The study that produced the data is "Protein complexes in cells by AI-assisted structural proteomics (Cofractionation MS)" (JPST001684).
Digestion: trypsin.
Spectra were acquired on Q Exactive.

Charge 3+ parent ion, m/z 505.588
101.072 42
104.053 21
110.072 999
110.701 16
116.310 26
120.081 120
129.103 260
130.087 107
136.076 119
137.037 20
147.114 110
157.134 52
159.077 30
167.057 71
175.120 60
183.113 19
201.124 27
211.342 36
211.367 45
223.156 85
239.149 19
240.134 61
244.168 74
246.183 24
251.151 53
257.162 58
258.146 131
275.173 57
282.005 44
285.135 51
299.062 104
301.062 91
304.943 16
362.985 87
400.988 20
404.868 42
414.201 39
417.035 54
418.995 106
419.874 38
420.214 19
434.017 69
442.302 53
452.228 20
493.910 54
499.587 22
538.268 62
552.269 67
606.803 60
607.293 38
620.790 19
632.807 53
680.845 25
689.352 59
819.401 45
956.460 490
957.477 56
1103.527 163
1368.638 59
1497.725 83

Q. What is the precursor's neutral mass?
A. Applying (m/z − 1.00728) × 3 yields 1513.742 Da.

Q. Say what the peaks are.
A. 147.114 is y1 +K; 275.173 is y2 +Q; 632.807 is y10^2+; 689.352 is y11^2+ +L; 251.151 is b2 +HL; 956.460 is b8; 1103.527 is b9 +F; 552.269 is b9^2+; 620.790 is b10^2+ +H; 1368.638 is b11 +Q; 129.103 is y1-18; 130.087 is y1-17; 257.162 is y2-18; 258.146 is y2-17; 680.845 is y11-17^2+; 223.156 is a2; 499.587 is precursor-18^3+; 285.135 is int(FH); 101.072 is imm. Q; 110.072 is imm. H; 120.081 is imm. F; 136.076 is imm. Y

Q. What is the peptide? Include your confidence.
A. HLDRGYVDFHQK (high, 99%)

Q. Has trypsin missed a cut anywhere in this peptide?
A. The peptide has 1, after R4.